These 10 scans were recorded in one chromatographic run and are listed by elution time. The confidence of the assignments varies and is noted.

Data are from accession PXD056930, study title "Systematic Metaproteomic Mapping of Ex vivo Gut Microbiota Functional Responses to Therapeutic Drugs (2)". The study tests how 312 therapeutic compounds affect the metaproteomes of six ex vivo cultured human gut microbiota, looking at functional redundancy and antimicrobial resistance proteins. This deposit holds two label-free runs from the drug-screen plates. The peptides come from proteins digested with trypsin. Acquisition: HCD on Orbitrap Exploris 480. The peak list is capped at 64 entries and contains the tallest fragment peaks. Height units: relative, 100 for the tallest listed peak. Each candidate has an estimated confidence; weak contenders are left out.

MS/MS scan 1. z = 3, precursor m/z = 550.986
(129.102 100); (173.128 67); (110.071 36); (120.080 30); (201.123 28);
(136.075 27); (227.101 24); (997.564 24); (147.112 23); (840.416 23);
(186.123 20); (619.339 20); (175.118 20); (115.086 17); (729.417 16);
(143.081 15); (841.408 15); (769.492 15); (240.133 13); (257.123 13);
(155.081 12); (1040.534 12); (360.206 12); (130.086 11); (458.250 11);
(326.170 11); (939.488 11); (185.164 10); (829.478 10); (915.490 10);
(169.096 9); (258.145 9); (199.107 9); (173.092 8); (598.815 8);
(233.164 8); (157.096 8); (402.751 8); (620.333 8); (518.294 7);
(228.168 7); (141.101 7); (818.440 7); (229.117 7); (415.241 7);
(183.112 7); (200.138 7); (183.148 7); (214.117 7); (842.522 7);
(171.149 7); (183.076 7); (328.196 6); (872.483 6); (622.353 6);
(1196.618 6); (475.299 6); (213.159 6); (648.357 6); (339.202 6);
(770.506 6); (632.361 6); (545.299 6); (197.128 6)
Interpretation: SLPEVKPAPITAAAGTK
P(correct): 90%
Assigned peaks: 147.11: y_1 +K, 518.29: y_6, 619.34: y_7 +T, 829.48: y_9 +PI, 415.24: y_9 2+, 997.56: y_11 +PA, 201.12: b_2 +SL, 129.10: y_1-H2O, 130.09: y_1-NH3, 183.11: b_2-H2O, 173.13: a_2, 214.12: int(AAA), 326.17: int(PEV), 622.35: int(PEVKPA)

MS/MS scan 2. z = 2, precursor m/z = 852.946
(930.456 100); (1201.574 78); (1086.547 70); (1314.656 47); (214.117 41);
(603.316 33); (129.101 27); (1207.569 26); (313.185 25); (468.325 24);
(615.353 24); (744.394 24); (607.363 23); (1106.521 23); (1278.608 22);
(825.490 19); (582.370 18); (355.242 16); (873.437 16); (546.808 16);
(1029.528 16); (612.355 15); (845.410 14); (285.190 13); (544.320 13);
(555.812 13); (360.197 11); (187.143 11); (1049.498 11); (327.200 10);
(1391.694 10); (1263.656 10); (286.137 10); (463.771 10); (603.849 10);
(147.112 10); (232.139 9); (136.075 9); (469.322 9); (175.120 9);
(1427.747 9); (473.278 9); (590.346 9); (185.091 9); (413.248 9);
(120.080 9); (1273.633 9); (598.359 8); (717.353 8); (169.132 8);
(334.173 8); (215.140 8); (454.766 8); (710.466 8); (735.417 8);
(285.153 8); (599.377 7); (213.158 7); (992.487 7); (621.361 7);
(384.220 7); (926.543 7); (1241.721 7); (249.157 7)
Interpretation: GGVVLATGGFGANPEMVK at M+1
P(correct): 99%
Assigned peaks: 147.11: y_1 +K, 603.32: y_5, 717.35: y_6 +N, 845.41: y_8 +GA, 992.49: y_9 +F, 1049.50: y_10 +G, 1106.52: y_11 +G, 1207.57: y_12 +T, 1278.61: y_13 +A, 1391.69: y_14 +L, 214.12: b_3 +GGV, 313.19: b_4 +V, 598.36: b_7 +LAT, 129.10: y_1-H2O, 360.20: y_3-NH3, 285.19: a_4, 120.08: imm. F

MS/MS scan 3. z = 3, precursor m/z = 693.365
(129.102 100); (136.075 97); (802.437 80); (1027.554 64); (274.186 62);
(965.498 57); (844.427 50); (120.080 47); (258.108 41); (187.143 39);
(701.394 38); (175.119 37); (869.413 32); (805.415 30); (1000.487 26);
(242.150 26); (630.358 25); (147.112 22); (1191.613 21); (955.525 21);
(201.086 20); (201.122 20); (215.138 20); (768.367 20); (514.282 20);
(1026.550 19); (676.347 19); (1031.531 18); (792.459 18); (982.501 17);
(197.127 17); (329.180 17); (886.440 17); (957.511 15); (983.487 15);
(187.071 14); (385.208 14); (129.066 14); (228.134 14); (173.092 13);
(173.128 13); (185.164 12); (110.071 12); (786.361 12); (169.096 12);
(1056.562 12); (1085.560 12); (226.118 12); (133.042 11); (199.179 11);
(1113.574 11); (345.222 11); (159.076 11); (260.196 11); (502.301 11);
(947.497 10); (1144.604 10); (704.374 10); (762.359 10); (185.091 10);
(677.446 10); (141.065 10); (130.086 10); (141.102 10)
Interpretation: ADAC(+57.02)QIVKPAFSLTAEDIK at M+1
P(correct): 75%
Assigned peaks: 147.11: y_1 +K, 260.20: y_2 +I, 676.35: y_6, 1191.61: y_11, 187.07: b_2 +AD, 258.11: b_3 +A, 886.44: b_8, 983.49: b_9 +P, 129.10: y_1-H2O, 130.09: y_1-NH3, 869.41: b_8-NH3, 159.08: a_2, 120.08: imm. F, 133.04: imm. C(cam)

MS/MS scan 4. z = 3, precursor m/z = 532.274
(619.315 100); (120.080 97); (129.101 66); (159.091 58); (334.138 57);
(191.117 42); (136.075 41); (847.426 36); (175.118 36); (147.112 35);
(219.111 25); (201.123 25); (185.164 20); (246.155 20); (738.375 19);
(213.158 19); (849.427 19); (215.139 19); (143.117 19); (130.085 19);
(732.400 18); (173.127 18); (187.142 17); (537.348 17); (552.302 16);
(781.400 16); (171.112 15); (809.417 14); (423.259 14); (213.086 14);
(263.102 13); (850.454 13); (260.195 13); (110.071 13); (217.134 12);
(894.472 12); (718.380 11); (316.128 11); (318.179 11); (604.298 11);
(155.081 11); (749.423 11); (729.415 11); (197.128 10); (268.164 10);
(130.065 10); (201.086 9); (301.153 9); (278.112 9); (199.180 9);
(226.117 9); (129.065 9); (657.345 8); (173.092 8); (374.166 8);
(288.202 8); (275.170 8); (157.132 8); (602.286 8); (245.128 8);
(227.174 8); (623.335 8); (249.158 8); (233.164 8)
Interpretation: TNKIEAEAWEYIK
P(correct): 98%
Assigned peaks: 147.11: y_1 +K, 260.20: y_2 +I, 423.26: y_3 +Y, 552.30: y_4 +E, 738.38: y_5 +W, 809.42: y_6 +A, 657.35: b_6, 129.10: y_1-H2O, 130.09: y_1-NH3, 136.08: imm. Y, 159.09: imm. W

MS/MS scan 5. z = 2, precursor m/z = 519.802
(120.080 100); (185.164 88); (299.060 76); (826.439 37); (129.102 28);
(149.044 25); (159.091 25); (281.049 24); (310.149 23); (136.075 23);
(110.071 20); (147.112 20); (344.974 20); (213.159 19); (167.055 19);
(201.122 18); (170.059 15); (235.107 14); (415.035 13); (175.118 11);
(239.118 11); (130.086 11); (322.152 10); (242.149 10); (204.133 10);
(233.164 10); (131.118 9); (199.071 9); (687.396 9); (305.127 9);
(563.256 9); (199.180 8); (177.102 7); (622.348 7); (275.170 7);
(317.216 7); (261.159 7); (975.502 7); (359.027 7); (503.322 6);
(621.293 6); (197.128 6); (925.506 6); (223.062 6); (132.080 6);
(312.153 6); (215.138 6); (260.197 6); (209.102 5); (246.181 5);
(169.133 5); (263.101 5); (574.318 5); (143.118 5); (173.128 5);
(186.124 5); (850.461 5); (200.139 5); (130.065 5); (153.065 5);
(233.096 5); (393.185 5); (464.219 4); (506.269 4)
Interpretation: LVGFGTFAVK
P(correct): 99%
Assigned peaks: 147.11: y_1 +K, 246.18: y_2 +V, 317.22: y_3 +A, 622.35: y_6 +GTF, 826.44: y_8 +GF, 925.51: y_9 +V, 213.16: b_2 +LV, 129.10: y_1-H2O, 130.09: y_1-NH3, 185.16: a_2, 120.08: imm. F

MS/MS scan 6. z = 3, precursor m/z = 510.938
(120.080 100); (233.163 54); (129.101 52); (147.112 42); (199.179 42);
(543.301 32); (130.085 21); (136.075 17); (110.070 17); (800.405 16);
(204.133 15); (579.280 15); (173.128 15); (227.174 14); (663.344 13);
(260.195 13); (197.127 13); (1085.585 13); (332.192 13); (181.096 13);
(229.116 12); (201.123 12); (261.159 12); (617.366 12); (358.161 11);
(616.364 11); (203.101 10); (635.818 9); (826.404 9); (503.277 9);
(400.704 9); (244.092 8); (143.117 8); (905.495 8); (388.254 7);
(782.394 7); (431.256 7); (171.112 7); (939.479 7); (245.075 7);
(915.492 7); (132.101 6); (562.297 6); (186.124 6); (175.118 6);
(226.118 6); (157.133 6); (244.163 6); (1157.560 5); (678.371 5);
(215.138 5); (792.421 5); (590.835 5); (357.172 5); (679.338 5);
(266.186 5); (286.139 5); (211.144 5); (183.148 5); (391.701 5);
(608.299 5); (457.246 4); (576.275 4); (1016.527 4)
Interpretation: LFIDELHTMVGAGK
P(correct): 50%
Other contenders: LFIDEIHTMVGAGK (50%)
Assigned peaks under the best match: 147.11: y_1 +K, 204.13: y_2 +G, 332.19: y_4 +GA, 431.26: y_5 +V, 562.30: y_6 +M, 663.34: y_7 +T, 800.41: y_8 +H, 400.70: y_8 2+, 457.25: y_9 2+ +L, 1157.56: y_11 +DE, 579.28: y_11 2+, 635.82: y_12 2+ +I, 261.16: b_2 +LF, 129.10: y_1-H2O, 130.09: y_1-NH3, 186.12: y_2-H2O, 782.39: y_8-H2O, 391.70: y_8-H2O 2+, 233.16: a_2, 201.12: int(ID-CO), 229.12: int(ID), 245.08: int(DE), 358.16: int(IDE), 110.07: imm. H, 120.08: imm. F

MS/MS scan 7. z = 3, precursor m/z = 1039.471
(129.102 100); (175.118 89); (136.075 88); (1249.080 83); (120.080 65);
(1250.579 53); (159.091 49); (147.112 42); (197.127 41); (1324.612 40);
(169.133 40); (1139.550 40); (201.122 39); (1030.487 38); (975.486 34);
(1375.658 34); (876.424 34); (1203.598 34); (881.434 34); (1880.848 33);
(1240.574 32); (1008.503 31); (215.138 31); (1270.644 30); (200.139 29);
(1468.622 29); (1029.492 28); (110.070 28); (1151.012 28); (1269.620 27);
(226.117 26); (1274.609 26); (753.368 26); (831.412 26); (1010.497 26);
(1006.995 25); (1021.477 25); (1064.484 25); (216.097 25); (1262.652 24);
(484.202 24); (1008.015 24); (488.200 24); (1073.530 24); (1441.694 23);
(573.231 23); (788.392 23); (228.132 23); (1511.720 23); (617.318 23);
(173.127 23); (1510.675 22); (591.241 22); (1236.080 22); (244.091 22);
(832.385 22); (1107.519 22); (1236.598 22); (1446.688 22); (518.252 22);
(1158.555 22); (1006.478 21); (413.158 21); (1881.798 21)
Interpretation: MDGDSLPVSSFVANANGEWEQGASAYEKR at M+1
P(correct): 90%
Assigned peaks: 175.12: y_1 +R, 753.37: y_6, 881.43: y_8 +GA, 1324.61: y_11 +WEQ, 1510.68: y_13 +GE, 1880.85: y_17, 1107.52: y_20 2+ +SFV, 1151.01: y_21 2+ +S, 1249.08: y_23 2+ +PV, 1240.57: y_23-NH3 2+, 216.10: int(GAS), 518.25: int(PVSSF), 120.08: imm. F, 136.08: imm. Y, 159.09: imm. W

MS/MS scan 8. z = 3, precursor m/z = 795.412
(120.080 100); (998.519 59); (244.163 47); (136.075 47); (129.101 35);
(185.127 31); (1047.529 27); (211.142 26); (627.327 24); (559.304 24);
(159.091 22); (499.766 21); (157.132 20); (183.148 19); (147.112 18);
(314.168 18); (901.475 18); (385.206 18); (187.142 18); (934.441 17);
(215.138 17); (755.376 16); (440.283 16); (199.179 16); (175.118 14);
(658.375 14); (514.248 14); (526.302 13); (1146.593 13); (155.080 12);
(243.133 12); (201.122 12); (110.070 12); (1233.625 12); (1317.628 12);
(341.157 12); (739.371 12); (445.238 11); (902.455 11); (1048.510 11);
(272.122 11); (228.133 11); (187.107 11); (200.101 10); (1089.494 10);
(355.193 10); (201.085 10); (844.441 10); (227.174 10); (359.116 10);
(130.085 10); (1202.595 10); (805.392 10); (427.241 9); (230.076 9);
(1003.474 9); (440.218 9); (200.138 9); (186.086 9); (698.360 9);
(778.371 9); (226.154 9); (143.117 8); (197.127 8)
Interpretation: IAEALELAQQN(+0.98)GFPGWVSVEPK
P(correct): 85%
Assigned peaks: 147.11: y_1 +K, 244.16: y_2 +P, 187.11: y_3 2+ +E, 559.30: y_5 +SV, 658.38: y_6 +V, 844.44: y_7 +W, 901.48: y_8 +G, 998.52: y_9 +P, 499.77: y_9 2+, 1202.60: y_11 +GF, 1317.63: y_12 +N(+0.98), 185.13: b_2 +IA, 314.17: b_3 +E, 385.21: b_4 +A, 627.33: b_6 +LE, 129.10: y_1-H2O, 130.09: y_1-NH3, 226.15: y_2-H2O, 355.19: y_3-H2O, 228.13: y_4-NH3 2+, 778.37: y_14-H2O 2+, 157.13: a_2, 155.08: int(PG), 200.10: int(AQ), 201.09: int(AE), 215.14: int(LE-CO), 243.13: int(LE), 272.12: int(AEA), 341.16: int(PGW), 120.08: imm. F, 159.09: imm. W

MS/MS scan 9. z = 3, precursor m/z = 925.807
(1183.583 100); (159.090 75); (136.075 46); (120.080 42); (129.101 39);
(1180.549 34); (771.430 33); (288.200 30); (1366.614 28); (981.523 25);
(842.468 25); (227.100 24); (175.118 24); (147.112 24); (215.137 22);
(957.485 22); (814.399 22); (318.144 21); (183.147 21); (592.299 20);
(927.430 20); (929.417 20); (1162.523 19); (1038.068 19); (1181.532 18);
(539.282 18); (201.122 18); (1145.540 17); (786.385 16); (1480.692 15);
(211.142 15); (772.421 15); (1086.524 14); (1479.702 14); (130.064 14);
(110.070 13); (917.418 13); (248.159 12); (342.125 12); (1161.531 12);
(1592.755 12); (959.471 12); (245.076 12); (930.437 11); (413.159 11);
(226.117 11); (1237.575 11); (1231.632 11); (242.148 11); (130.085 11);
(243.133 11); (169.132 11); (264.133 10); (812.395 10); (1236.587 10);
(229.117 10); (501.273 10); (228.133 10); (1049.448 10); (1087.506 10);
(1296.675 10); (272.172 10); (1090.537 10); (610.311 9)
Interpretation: ELGISEEHN(+0.98)GIWILPEDAPIGTDIR
P(correct): 90%
Assigned peaks: 175.12: y_1 +R, 288.20: y_2 +I, 771.43: y_7, 842.47: y_8 +A, 957.49: y_9 +D, 1086.52: y_10 +E, 1183.58: y_11 +P, 592.30: y_11 2+, 1296.68: y_12 +L, 243.13: b_2 +EL, 1180.55: b_11, 1366.61: b_12 +W, 1479.70: b_13 +I, 1592.76: b_14 +L, 1049.45: b_10-H2O, 1162.52: b_11-H2O, 215.14: a_2, 183.15: int(LP-CO), 201.12: int(IS), 211.14: int(LP), 227.10: int(PE), 229.12: int(DI), 245.08: int(ED), 342.13: int(PED), 110.07: imm. H, 159.09: imm. W

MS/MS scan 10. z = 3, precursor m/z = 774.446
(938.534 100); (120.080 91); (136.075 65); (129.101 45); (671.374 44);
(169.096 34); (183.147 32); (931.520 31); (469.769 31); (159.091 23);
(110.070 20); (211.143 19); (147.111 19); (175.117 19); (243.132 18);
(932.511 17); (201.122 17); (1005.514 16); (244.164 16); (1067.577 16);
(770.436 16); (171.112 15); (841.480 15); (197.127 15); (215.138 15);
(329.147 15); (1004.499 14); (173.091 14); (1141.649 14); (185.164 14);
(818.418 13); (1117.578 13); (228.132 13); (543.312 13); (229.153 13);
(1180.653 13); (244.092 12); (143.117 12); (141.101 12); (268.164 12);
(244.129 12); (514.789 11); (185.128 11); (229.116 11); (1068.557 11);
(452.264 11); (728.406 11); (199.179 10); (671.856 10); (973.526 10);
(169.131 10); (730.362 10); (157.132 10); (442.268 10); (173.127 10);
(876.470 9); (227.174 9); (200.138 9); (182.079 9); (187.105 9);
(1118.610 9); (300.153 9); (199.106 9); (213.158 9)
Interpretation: ISNLKDFLPILEPAVQTGRPL
P(correct): 90%
Assigned peaks: 229.15: y_2 +PL, 841.48: y_8, 938.53: y_9 +P, 469.77: y_9 2+, 1067.58: y_10 +E, 1180.65: y_11 +L, 201.12: b_2 +IS, 671.37: b_6, 931.52: b_8 +FL, 514.79: b_9 2+ +P, 1141.65: b_10 +I, 211.14: y_2-H2O, 173.13: a_2, 268.16: int(PAV), 120.08: imm. F